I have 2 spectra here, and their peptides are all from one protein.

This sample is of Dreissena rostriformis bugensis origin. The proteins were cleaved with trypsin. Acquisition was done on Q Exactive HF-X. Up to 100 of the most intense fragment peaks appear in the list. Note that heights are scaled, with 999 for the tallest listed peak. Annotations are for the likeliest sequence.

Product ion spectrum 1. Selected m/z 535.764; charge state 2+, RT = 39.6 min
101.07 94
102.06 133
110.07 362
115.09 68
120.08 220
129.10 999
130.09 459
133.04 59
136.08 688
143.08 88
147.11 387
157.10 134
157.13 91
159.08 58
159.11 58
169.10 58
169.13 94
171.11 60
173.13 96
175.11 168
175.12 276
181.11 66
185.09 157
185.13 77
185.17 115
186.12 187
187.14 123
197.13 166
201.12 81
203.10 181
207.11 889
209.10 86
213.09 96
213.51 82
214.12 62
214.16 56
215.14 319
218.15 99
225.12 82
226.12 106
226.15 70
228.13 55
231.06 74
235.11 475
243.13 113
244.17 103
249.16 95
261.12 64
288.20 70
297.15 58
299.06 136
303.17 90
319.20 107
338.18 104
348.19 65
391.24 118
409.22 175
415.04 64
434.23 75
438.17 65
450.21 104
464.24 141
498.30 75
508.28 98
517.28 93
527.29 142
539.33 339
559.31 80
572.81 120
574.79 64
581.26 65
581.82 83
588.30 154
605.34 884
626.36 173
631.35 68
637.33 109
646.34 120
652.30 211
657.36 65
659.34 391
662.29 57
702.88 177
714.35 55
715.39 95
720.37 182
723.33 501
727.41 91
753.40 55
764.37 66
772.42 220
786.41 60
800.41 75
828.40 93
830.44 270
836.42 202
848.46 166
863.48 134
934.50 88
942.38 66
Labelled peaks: 129.10 [y1-H2O]; 207.11 [a2]; 136.08 [immonium Y]; 723.33 [y7]; 235.11 [b2]; 130.09 [y1-NH3]; 659.34 [y7-CH4SO]; 147.11 [y1]; 772.42 [y8-CH4SO]; 652.30 [y6]; 836.42 [y8]; 588.30 [y6-CH4SO]; 319.20 [y3]; 218.15 [y2]; 201.12 [y2-NH3]; 434.23 [y4]; 581.26 [y5]; 348.19 [b3]
What it could be:
1. AYIAAM(ox)DTAK, 0.99
Another precursor seems to contribute: TTLEEGKKDPVAYR (3+, m/z 536.29): 175.12 [y1]; 203.10 [b2]; 338.18 [y2]; 409.22 [y3]; 605.34 [y5]; 720.37 [y6]; 848.46 [y7]

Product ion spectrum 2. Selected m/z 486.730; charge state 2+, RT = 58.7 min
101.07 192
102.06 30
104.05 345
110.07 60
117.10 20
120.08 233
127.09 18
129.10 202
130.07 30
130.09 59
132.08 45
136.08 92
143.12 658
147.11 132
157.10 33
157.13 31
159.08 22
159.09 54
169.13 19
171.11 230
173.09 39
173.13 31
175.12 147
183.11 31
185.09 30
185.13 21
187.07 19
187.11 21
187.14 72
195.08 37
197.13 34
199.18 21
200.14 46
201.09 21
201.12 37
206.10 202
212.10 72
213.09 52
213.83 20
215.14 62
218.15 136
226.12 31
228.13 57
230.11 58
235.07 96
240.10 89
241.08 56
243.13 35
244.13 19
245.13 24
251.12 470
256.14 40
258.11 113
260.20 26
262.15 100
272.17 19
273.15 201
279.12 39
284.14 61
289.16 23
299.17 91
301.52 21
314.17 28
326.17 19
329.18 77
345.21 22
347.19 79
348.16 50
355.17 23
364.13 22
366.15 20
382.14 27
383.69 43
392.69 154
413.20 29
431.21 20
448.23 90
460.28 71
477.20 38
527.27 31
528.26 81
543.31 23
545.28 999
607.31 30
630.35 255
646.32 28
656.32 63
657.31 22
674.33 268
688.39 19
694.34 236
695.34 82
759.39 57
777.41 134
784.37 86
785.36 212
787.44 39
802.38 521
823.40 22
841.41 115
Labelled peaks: 251.12 [a2]; 104.05 [immonium M]; 630.35 [y6-CH4SO]; 694.34 [y6]; 120.08 [immonium F]; 129.10 [y1-H2O]; 218.15 [y2]; 777.41 [y7-CH4SO]; 147.11 [y1]; 841.41 [y7]; 347.19 [y3]; 329.18 [y3-H2O]; 460.28 [y4]; 130.09 [y1-NH3]; 348.16 [int. SM(ox)I]; 200.14 [y2-H2O]; 279.12 [b2]; 477.20 [int. SM(ox)IE]; 201.12 [y2-NH3]; 607.31 [y5]; 102.06 [immonium E]; 314.17 [int. IEA]; 382.14 [int. FSM(ox)]; 543.31 [y5-CH4SO]; 364.13 [int. FSM(ox)-H2O]; 823.40 [y7-H2O]; 366.15 [b3]
What it could be:
1. MFSM(ox)IEAK, 0.99

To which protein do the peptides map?
14-3-3 domain-containing protein (DPMN_189858, A0A9D4IB75, Dreissena polymorpha).

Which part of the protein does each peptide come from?
MFSMIEAK (67-74), AYIAAMDTAK (155-164).

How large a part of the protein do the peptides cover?
They account for 18 of the protein's 248 residues (7%).